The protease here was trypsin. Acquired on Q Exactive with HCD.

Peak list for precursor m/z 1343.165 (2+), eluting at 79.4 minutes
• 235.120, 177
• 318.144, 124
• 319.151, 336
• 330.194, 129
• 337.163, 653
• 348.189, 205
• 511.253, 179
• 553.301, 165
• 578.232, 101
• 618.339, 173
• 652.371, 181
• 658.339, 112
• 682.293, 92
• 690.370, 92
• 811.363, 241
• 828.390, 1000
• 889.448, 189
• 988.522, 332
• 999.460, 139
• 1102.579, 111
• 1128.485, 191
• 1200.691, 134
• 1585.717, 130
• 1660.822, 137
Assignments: 348.189: y3 +NSK | 511.253: y4 +Y | 828.390: y7 +PGY | 999.460: y9 +GN | 1128.485: y10 +E | 337.163: b3 +AQH | 618.339: b6 +PLA | 889.448: b9 +AAE | 988.522: b10 +V | 1200.691: b12 +IV | 811.363: y7-NH3 | 319.151: b3-H2O | 235.120: int. HP | 318.144: int. PGY | 553.301: int. PLAAAE
Ranked matches:
#1 AQHPLAAAEVIVEEVEGNPGYYNSK, good, 90%
PTMs: none | Calculated mass: 2684.3082 Da | Explained intensity: 80% | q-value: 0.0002 | Neutral mass: 2684.315 Da | Order taken from the database: A1-H3, P4-A6, A7-E9, I11-V12, E13-V15, G17-N18, P19-Y21, N23-K25